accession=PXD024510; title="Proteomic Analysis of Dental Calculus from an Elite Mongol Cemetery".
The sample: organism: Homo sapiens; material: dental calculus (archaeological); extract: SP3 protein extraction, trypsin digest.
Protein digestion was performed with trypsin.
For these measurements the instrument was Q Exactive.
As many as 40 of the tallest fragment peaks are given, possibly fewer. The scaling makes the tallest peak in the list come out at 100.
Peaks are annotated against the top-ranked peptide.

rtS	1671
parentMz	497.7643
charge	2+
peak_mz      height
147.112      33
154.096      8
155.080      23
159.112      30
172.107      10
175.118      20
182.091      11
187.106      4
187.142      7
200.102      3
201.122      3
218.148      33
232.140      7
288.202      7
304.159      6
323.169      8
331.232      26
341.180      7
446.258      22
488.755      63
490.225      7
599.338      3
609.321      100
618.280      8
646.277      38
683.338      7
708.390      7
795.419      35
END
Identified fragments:
147.112 y1 +K
218.148 y2 +A
331.232 y3 +I
446.258 y4 +D
609.321 y5 +Y
708.390 y6 +V
795.419 y7 +S
200.102 b2 +QA
201.122 y2-NH3
182.091 b2-H2O
646.277 b6-H2O
172.107 a2
488.755 precursor-H2O²⁺
159.112 int. SV-CO
187.106 int. SV
Proposed sequence: QASVYDIAK (confidence 99%)
Formula: C44H71N11O15
Calculated monoisotopic mass: 993.5131 Da
Precursor error: +0.9 ppm
Matched intensity: 78%
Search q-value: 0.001
Precursor neutral mass: 993.514 Da